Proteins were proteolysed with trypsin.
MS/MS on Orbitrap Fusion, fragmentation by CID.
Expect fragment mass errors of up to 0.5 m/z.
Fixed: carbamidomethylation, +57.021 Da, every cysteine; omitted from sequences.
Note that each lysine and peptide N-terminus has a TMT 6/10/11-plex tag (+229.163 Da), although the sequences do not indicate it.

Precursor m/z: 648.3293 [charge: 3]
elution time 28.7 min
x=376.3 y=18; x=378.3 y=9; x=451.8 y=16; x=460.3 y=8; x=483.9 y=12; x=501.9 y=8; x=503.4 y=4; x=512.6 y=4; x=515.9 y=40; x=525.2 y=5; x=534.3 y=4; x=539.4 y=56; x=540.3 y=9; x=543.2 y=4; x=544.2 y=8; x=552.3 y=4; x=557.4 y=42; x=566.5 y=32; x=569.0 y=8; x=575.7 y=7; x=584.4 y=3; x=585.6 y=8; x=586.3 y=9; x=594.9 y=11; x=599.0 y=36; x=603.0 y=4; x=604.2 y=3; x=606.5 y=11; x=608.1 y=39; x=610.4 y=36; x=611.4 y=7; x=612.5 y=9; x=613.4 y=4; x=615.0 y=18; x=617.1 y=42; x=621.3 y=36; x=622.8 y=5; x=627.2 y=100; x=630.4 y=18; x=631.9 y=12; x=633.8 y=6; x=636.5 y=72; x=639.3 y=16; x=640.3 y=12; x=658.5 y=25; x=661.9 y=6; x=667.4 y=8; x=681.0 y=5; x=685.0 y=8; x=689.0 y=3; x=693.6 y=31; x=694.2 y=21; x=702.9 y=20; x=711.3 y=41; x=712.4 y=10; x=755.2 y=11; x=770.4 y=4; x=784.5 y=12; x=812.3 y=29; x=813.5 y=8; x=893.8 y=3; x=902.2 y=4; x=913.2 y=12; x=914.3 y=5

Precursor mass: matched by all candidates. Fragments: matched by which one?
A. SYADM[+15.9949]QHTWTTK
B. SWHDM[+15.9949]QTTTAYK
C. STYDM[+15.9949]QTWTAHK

Answer: B
b and y ions matched to peaks: 6 for A, 19 for B and 5 for C.

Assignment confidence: very high, 99%
Explained peaks: y1 376.3, b4++ 378.3, b5++ 451.8, b2 503.4, b6++ 515.9, y2 539.4, y2 13C 540.3, b7-H2O++ 557.4, b7++ 566.5, y8++ 594.9, y3 610.4, y3 13C 611.4, b8++ 617.1, b9-H2O++ 658.5, b9++ 667.4, b10++ 702.9, y4 711.3, y4 13C 712.4, b4 755.2, b11++ 784.5, y5 812.3